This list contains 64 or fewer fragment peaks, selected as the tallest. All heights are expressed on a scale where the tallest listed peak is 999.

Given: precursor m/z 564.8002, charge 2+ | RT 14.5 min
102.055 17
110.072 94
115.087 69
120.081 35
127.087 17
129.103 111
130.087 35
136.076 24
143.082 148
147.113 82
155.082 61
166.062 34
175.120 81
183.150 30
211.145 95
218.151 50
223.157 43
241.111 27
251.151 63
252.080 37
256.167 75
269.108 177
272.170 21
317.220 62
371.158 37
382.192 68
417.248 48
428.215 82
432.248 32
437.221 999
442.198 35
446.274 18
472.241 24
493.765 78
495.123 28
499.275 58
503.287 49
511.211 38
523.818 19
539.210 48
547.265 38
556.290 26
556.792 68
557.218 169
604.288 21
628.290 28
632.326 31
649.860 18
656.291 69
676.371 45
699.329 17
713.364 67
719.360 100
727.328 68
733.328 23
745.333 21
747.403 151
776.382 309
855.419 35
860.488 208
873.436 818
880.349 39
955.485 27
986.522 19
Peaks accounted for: y1 +K 147.113; y2 +A 218.151; y3 +V 317.220; y4 +D 432.248; y5 +A 503.287; y6 +E 632.326; y7 +S 719.360; y8 +G 776.382; y9 +P 873.436; y9++ 437.221; y10 +L 986.522; y10++ 493.765; b2 +AA 143.082; b3 +L 256.167; y1-H2O 129.103; y1-NH3 130.087; y9-H2O 855.419; y9-H2O++ 428.215; a2 115.087; prec-NH3++ 556.290; int. PG-CO 127.087; int. PG 155.082; int. LP-CO 183.150; int. LP 211.145; int. PGSE 371.158; int. PGSEA 442.198; immonium E 102.055
Proposed sequence: AALPGSEADVAK [very strong, 99%]
Elemental formula: C48H81N13O18
Monoisotopic mass: 1127.5823 Da
Bond coverage: 10 of 11
From protein: FG-GAP repeat protein (DVU_3190, Q725K4)
Location: 74-85
Residues the ladder does not order: none

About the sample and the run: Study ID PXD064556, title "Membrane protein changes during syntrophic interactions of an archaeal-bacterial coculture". The study's record names Nitratidesulfovibrio vulgaris str. Hildenborough and Methanococcus maripaludis S2. The sample: material: whole cells; medium: CCMA medium, anaerobic, 37 °C; time: stationary phase. Digestion: trypsin. Peptides were fragmented with HCD and the spectra were recorded on Orbitrap Exploris 480.